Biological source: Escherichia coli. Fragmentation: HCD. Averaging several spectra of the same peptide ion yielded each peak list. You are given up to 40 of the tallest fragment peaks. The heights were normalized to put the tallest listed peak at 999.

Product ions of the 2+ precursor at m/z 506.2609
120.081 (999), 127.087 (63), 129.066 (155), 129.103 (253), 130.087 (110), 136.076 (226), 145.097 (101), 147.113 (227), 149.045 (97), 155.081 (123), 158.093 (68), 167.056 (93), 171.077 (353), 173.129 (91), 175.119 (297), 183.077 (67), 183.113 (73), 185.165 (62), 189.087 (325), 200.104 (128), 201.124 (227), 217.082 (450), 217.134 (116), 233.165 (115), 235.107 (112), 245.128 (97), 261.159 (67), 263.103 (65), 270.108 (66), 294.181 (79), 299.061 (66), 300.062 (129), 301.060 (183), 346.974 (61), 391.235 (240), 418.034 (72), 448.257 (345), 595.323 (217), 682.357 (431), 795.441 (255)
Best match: TDLSFGPFK
Certainty: 99%
Formula: C48H70N10O14
Monoisotopic mass: 1010.5073 Da
Intensity explained: 66%
From protein: Nucleoside-specific channel-forming protein Tsx (tsx, P0A927)
Taxon: Escherichia coli
Order taken from the database: T1-D2
Fragment assignments: y1 (147.11), y2 (294.18), y3 (391.24), y4 (448.26), y5 (595.32), y6 (682.36), y7 (795.44), b2 (217.08), y1-H2O (129.10), y1-NH3 (130.09), a2 (189.09), internal-GP-CO (127.09), internal-GP (155.08), internal-LS-CO (173.13), internal-LS-H2O (183.11), internal-LS (201.12), internal-PF-CO (217.13), internal-SF (235.11), internal-PF (245.13), immonium F (120.08)